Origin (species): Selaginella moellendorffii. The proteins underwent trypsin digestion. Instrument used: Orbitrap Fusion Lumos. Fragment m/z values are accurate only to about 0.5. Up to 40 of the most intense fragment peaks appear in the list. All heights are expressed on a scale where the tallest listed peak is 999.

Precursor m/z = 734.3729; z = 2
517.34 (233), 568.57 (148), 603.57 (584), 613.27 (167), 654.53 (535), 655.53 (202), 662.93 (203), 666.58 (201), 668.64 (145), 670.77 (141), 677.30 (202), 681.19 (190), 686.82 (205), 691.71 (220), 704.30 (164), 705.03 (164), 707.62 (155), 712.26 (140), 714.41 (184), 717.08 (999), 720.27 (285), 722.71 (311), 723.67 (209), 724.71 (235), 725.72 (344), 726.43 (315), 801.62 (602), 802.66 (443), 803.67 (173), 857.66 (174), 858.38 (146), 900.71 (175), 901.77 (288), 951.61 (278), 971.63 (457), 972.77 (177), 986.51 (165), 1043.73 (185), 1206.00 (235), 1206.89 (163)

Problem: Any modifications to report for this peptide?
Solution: No.

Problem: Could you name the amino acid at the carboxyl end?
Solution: R (arginine).

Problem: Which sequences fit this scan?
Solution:
#1 YVYAAVFHDQVR (prob. 99%)

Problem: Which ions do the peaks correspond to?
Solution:
517.34,y4
568.57,b5
603.57,y10 2+
654.53,y5
655.53,y5 13C
725.72,prec-H2O 2+
801.62,y6
900.71,y7
951.61,b8
971.63,y8
972.77,y8 13C
1206.00,y10
1206.89,y10 13C